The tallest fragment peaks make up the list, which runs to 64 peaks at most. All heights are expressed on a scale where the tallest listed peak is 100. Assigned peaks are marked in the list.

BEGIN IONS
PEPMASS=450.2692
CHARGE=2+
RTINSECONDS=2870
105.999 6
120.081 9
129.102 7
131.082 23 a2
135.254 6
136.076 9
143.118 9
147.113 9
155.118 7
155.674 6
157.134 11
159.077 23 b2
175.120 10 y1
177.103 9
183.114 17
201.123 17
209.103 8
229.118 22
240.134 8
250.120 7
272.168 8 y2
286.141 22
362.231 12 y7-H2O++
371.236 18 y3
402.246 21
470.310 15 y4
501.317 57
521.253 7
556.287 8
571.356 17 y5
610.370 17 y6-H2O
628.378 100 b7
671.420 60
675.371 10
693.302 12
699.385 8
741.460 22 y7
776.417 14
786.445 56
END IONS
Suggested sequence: SAIGTVVPR
Probability correct: 0.99
PTMs: none
Molecular formula: C39H70N12O12
Theoretical neutral mass: 898.5236 Da
Mass error: +0.3 ppm
Share of listed intensity explained: 38%
Bonds covered: 6 of 8
Organism: Hypsibius exemplaris

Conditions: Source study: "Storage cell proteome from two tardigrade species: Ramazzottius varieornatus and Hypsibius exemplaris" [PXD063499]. Species in the dataset: Ramazzottius varieornatus and Hypsibius exemplaris. Sample details: material: storage cells; treatment: starved 48 h. The protein sample was treated with trypsin for digestion. Spectra were acquired by HCD fragmentation; the instrument was Orbitrap Exploris 480.